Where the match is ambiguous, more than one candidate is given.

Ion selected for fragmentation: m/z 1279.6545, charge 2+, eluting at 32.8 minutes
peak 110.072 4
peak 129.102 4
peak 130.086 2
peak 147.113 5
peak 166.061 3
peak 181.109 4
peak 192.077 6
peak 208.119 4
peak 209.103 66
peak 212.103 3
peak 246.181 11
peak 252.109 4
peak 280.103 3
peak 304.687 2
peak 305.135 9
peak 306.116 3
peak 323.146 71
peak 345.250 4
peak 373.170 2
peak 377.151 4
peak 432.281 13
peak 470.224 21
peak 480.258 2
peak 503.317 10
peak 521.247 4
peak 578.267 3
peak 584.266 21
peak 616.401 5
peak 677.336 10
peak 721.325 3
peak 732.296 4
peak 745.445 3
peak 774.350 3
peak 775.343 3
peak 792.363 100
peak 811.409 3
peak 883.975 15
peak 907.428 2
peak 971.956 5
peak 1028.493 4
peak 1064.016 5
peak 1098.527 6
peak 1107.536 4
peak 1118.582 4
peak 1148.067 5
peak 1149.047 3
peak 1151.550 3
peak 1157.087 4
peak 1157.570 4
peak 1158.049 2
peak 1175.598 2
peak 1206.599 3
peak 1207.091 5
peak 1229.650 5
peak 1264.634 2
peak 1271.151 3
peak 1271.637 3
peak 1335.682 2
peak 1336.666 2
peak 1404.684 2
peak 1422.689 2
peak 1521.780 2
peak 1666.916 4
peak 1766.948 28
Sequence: AHNPTGVDPRPEQWK(succ)EIASVVK 90%
Elemental formula: C113H176N32O36; Monoisotopic mass: 2557.2925 Da; Mass error: +0.8 ppm; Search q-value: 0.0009; Protein: Aspartate aminotransferase, mitochondrial (Got2, P05202); Protein's organism: Mus musculus; Neutral mass: 2557.294 Da; Residues the ladder does not order: A1-H2, P4-T5, P9-K15
Explained peaks:
147.113,y(1)
246.181,y(2)
345.250,y(3)
432.281,y(4)
503.317,y(5)
616.401,y(6)
745.445,y(7)
1766.948,y(14)
883.975,y(14)^2
1118.582,y(19)^2
1175.598,y(20)^2
209.103,b(2)
323.146,b(3)
521.247,b(5)
578.267,b(6)
677.336,b(7)
792.363,b(8)
907.428,b(15)^2
971.956,b(16)^2
1028.493,b(17)^2
1064.016,b(18)^2
1107.536,b(19)^2
1206.599,b(21)^2
129.102,y(1)-H2O
130.086,y(1)-NH3
305.135,b(3)-H2O
306.116,b(3)-NH3
774.350,b(8)-H2O
775.343,b(8)-NH3
1098.527,b(19)-H2O^2
1148.067,b(20)-H2O^2
181.109,a(2)
1271.151,precursor-NH3^2
212.103,int(NP)
252.109,int(HN)
373.170,int(TGVD)
470.224,int(PTGVD)
480.258,int(PRPE)
110.072,imm. H
1207.091,b(21)^2 isotope

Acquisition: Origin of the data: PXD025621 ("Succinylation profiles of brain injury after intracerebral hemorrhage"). The sample was taken from Mus musculus. Experimental condition: strain: C57BL/6; material: brain tissue; treatment: sham (saline injection); time: 3 days after surgery; extract: succinyllysine-enriched peptides. Proteins were digested with trypsin. Instrument = Q Exactive HF; fragmentation = HCD.